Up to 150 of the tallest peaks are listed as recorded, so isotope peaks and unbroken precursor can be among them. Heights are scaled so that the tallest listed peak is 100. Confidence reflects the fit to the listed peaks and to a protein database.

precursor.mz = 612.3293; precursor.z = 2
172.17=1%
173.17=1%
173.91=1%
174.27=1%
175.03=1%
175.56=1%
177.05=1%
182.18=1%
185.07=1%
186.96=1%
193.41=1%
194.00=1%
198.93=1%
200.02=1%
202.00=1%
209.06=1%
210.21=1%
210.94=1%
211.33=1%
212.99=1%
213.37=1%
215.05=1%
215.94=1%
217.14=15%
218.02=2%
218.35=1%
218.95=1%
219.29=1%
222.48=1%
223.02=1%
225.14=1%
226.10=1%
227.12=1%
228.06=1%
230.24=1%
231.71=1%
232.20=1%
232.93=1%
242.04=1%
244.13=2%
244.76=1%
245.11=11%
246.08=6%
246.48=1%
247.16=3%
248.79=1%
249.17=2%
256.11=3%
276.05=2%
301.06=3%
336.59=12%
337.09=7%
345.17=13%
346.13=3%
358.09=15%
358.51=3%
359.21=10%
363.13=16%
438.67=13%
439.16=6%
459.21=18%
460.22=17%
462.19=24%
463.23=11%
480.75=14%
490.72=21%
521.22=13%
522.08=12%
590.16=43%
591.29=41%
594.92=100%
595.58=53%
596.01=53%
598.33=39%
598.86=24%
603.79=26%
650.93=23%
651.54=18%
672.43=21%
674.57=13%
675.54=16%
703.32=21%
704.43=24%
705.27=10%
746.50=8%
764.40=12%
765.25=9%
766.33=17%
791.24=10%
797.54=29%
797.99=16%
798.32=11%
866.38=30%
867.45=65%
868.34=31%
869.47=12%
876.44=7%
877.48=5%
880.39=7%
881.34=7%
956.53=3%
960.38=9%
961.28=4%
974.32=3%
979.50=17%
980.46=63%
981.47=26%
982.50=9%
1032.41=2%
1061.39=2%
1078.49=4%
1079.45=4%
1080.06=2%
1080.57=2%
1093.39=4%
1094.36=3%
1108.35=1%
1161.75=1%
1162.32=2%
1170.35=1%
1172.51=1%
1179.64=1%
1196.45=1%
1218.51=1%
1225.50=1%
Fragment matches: 345.17 (y3 +PTK), 459.21 (y4 +N), 590.16 (y5 +M), 703.32 (y6 +I), 866.38 (y7 +Y), 979.50 (y8 +L), 245.11 (b2 +ML), 358.09 (b3 +L), 521.22 (b4 +Y), 217.14 (a2)
Proposed peptides:
1. MLLYIMNPTK [near certain]
PTMs: none
Formula: C56H94N12O14S2
Error: -1.1 ppm
Cleavages seen: 6 of 9
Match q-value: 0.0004
Source protein: General transcription and DNA repair factor IIH helicase/translocase subunit XPB/SSL2 (SSL2, Q00578)
Protein positions: 578-587
Organism: Saccharomyces cerevisiae
Measured neutral mass: 1222.644 Da

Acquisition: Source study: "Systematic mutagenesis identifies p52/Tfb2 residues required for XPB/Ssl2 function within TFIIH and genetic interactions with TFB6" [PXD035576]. This one is from Saccharomyces cerevisiae. Conditions of this sample: material: Rad3-protein A immunoprecipitate (TFIIH) from whole-cell extract; medium: CSM minus leucine; extract: IgG pull-down, TEV elution, trypsin digest. The enzyme used for digestion was trypsin. Instrument used: Orbitrap Eclipse. The fragment scans are low resolution (about ±0.5 m/z).